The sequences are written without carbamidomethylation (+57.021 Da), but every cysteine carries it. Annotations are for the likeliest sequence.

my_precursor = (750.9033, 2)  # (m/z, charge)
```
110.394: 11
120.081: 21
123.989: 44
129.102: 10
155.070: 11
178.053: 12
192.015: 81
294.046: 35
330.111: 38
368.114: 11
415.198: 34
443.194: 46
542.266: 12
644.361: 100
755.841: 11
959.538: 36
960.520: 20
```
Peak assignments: 644.361 y6; 959.538 y9 +TTI; 330.111 b3 +(pyro)-QSM; 443.194 b4 +L; 542.266 b5 +V; 129.102 y1-H2O; 415.198 a4
Putative peptide: (pyro)-QSMLVTTIPATLDK
Match confidence: 0.90
Modified residues: cyclisation to pyroglutamate on the N-terminus; Elemental formula: C66H113N15O22S; Calculated mass: 1499.7905 Da; Error: +1.0 ppm; Intensity explained: 52%; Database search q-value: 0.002; Order not fixed by the main ion series: Q1-M3, T6-I8, P9-K14

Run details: Protease for the digest: trypsin. Note that the instrument was Orbitrap Fusion. Fragments with a clear isotope pattern were recalculated as singly charged ions.